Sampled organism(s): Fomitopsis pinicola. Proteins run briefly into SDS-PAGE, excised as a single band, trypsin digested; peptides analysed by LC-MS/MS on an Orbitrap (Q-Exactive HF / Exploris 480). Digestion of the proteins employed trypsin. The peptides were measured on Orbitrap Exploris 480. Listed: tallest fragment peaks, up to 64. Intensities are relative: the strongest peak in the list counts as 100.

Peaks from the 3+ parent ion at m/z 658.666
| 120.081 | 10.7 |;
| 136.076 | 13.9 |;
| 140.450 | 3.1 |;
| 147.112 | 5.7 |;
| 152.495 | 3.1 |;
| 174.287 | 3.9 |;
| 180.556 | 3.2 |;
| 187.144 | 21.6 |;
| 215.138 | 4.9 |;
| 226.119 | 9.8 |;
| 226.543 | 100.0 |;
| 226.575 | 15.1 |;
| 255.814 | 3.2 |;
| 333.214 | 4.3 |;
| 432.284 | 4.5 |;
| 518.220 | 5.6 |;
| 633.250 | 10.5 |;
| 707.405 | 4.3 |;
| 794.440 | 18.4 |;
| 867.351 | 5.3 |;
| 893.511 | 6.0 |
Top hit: TIPQYEDYAVSQFVSVK 90%
Modifications: none
Cleavages seen: 7 of 16
From protein: Rhamnogalacturonase A/B/Epimerase-like pectate lyase domain-containing protein (FOMPIDRAFT_68535, S8G7F5)
Residues: 363-379
Precursor neutral mass: 1972.976 Da
Identified fragments:
y1: 147.11
y3: 333.21
y4: 432.28
y6: 707.41
y7: 794.44
y8: 893.51
b2: 215.14
a2: 187.14
internal PQYE: 518.22
internal PQYED: 633.25
imm F: 120.08
imm Y: 136.08